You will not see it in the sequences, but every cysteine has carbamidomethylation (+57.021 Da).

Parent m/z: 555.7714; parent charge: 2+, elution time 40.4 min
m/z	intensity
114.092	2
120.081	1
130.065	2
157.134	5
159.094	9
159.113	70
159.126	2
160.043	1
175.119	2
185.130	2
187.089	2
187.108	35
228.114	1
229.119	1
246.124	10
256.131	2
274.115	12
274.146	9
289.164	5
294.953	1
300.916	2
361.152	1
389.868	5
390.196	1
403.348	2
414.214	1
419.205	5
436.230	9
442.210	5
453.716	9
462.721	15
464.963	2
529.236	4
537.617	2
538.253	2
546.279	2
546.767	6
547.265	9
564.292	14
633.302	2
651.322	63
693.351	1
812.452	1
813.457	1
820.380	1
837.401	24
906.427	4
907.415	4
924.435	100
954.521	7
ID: SVSWSQFNR - confident
Mass error: +2.6 ppm
Share of listed intensity explained: 81%
Backbone bonds with an ion: 7 of 8
Measured neutral mass: 1109.528 Da
Stretches of unproven order: S1-V2
Peaks accounted for: {"120.081": "immonium F", "159.094": "immonium W", "159.113": "a2", "175.119": "y1", "187.108": "b2", "256.131": "b3-H2O", "289.164": "y2", "361.152": "int SWS", "419.205": "y6^2", "436.230": "y3", "442.210": "b4-H2O", "453.716": "y7-H2O^2", "462.721": "y7^2", "529.236": "b5-H2O", "546.279": "y4-H2O", "546.767": "prec-H2O^2", "564.292": "y4", "651.322": "y5", "820.380": "y6-NH3", "837.401": "y6", "906.427": "y7-H2O", "907.415": "y7-NH3", "924.435": "y7"}

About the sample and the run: Material from Homo sapiens was analysed. Peptide fragmentation: HCD.